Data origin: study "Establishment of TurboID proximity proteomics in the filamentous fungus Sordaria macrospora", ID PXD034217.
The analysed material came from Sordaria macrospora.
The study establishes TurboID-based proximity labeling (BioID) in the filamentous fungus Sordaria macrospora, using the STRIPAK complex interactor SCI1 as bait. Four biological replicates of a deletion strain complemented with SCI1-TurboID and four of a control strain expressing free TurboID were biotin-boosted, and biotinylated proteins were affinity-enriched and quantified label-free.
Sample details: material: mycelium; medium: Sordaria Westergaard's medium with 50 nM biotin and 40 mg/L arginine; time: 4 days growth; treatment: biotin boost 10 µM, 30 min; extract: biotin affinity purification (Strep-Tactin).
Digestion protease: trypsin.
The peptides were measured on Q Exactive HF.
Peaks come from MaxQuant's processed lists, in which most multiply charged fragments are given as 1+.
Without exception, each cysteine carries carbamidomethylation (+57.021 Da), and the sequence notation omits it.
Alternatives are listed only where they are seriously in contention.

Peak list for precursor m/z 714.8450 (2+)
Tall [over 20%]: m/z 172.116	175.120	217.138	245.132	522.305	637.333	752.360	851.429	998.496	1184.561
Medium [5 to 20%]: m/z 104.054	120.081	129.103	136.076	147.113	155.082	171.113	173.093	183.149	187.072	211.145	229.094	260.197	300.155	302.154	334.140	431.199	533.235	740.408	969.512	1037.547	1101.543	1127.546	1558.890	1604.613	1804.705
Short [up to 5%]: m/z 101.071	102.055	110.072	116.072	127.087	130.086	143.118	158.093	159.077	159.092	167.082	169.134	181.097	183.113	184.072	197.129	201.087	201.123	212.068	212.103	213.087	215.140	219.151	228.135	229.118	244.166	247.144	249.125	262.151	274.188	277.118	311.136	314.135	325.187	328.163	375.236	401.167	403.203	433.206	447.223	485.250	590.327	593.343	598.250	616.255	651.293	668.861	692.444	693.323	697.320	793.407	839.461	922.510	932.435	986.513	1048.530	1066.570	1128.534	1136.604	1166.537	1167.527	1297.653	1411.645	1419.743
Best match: MLGEFVDDFTVR
Posterior probability: 99%
Other possibilities: n/a
Modified residues: none | Precursor error: -0.0 ppm | Bonds covered: 11 of 11 | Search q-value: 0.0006 | Protein's organism: Sordaria macrospora | Specificity: one end was not made by the enzyme
Peak annotations: 102.055 Imm-E | 104.054 Imm-M | 120.081 Imm-F | 143.118 int. LG-CO | 158.093 y1-NH3+ | 159.077 int. GE-CO | 171.113 int. LG | 175.120 y1+ | 183.113 int. TV-H2O | 187.072 int. GE | 201.123 int. TV | 217.138 a2+ | 219.151 int. FV-CO | 245.132 b2+ | 247.144 int. FV | 249.125 int. FT | 274.188 y2+ | 277.118 int. EF | 300.155 int. LGE | 302.154 b3+ | 334.140 int. GEF | 375.236 y3+ | 403.203 a4+ | 431.199 b4+ | 433.206 int. GEFV | 447.223 int. LGEF | 522.305 y4+ | 637.333 y5+ | 752.360 y6+ | 851.429 y7+ | 998.496 y8+ | 1127.546 y9+ | 1167.527 y10-NH3+ | 1184.561 y10+ | 1297.653 y11+